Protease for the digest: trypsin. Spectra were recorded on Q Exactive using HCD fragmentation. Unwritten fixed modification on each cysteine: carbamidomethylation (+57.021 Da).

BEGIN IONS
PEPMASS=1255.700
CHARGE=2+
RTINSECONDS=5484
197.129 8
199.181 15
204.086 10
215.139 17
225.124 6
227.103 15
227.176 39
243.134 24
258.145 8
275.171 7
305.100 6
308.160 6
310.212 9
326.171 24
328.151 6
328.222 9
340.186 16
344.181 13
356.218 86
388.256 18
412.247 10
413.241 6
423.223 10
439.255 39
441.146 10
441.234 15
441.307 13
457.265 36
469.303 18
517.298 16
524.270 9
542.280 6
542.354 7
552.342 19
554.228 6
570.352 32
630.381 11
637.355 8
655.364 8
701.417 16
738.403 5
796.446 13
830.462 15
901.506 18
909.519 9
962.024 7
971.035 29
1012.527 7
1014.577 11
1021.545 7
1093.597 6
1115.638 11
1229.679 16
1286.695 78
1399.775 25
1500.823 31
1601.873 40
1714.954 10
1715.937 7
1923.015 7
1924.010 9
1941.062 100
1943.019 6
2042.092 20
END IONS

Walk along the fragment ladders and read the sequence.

Precursor (2+) at m/z 1255.700: neutral mass 2509.385 Da.

The y series is read from the C-terminus and starts from water plus a proton (19.018):
y2 275.171: +256.153 = a gap (could be K + Q, in either order)
y3 388.256: +113.085 = L/I
y4 517.298: +129.042 = E
y5 630.381: +113.083 = L/I
y6 701.417: +71.036 = A
y7 830.462: +129.045 = E
y8 901.506: +71.044 = A
y9 1014.577: +113.071 = L/I
y10 1115.638: +101.061 = T
y11 1229.679: +114.041 = N
y12 1286.695: +57.016 = G
y13 1399.775: +113.080 = L/I
y14 1500.823: +101.048 = T
y15 1601.873: +101.050 = T
y16 1714.954: +113.081 = L/I
y18 1941.062: +226.108 = a gap (could be E + P, in either order)
y19 2042.092: +101.030 = T
From the end of the y ladder to the whole peptide (MH+): 468.30 = a gap that this step does not resolve

The b series is read from the N-terminus and starts from a proton (1.007):
b2 227.176: +226.169 = perhaps L/I + L/I
b3 356.218: +129.042 = E
b4 469.303: +113.085 = L/I
b5 570.352: +101.049 = T
b7 796.446: +226.094 = a gap (could be E + P, in either order)
b8 909.519: +113.073 = L/I

These singly charged ions give only part of the sequence: [226.169]ELT[226.094]LTTLGNTLAEALEL[256.153]. Read L as L or I.

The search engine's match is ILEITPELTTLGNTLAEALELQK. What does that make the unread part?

- IL: calculated 226.168, observed 226.169
- PE: calculated 226.095, observed 226.094
- QK: calculated 256.154, observed 256.153
Whole peptide: calculated 2509.389 Da, measured 2509.385.

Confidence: 0.99
Labelled peaks: 197.13 internal IT-H2O, 199.18 a2, 215.14 internal IT, 225.12 internal LE-H2O, 227.10 internal PE, 227.18 b2, 243.13 internal LE, 258.15 y2-NH3, 275.17 y2, 326.17 internal EIT-H2O, 328.15 internal TPE, 328.22 a3, 340.19 internal PEL, 344.18 internal EIT, 356.22 b3, 388.26 y3, 441.23 internal EITP, 441.31 a4, 457.27 internal LEIT, 469.30 b4, 517.30 y4, 542.28 internal PELTT, 542.35 a5, 552.34 b5-H2O, 570.35 b5, 630.38 y5, 655.36 internal PELTTL, 701.42 y6, 796.45 b7, 830.46 y7, 901.51 y8, 909.52 b8, 962.02 y18-H2O++, 971.04 y18++, 1014.58 y9, 1021.55 y19++, 1093.60 b10-H2O, 1115.64 y10, 1229.68 y11, 1286.70 y12, 1399.78 y13, 1500.82 y14, 1601.87 y15, 1714.95 y16, 1923.02 y18-H2O, 1924.01 y18-NH3, 1941.06 y18, 2042.09 y19